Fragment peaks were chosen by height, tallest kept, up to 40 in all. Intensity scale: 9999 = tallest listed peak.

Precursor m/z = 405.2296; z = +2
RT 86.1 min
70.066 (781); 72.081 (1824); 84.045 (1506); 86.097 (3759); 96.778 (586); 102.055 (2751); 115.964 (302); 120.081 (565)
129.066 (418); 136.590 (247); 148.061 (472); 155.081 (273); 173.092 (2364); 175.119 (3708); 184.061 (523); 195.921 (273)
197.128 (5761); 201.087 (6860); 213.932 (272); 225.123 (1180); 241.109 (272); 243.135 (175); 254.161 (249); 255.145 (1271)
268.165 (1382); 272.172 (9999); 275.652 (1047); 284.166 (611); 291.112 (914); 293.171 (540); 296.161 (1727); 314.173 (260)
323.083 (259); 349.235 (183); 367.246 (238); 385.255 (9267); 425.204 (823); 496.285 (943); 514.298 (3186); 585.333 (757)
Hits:
1) (pyro)-QLAELPR | firm, 99%
Modifications: cyclisation to pyroglutamate on the N-terminus | Molecular formula: C36H60N10O11 | Calculated monoisotopic mass: 808.4443 Da | Precursor mass error: +0.4 ppm | Explained intensity: 88% | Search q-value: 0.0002 | Neutral mass: 808.445 Da | Order not fixed by the main ion series: Q1-L2
Identified fragments: 70.066 immonium P, 84.045 a1, 86.097 immonium L/I, 102.055 immonium E, 173.092 int(AE-CO), 175.119 y1, 197.128 a2, 201.087 int(AE), 225.123 b2, 243.135 int(EL), 254.161 y2-H2O, 255.145 y2-NH3, 268.165 a3, 272.172 y2, 284.166 y5-H2O++, 293.171 y5++, 296.161 b3, 314.173 int(LAE), 367.246 y3-H2O, 385.255 y3, 425.204 b4, 496.285 y4-H2O, 514.298 y4, 585.333 y5

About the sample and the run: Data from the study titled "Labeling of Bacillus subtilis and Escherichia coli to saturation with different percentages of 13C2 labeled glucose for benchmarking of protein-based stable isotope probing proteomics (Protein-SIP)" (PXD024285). Species in the dataset: Escherichia coli and Bacillus subtilis subsp. subtilis 6051-HGW. Cell pellets lysed in SDS/DTT buffer at 95 °C, FASP tryptic digestion; 400-800 ng peptides on C18 precolumn and 50 cm PepMap C18 column, 140 min gradient, Q Exactive Plus, MS1 resolution 70,000, data-dependent MS/MS. Conditions of this sample: strain: K12; material: cells; medium: M9 minimal medium with glucose; treatment: glucose-2-13C labeling; dose: 0% 13C2 glucose (natural abundance). Cleavage enzyme: trypsin. Instrument = Q Exactive Plus; fragmentation = HCD.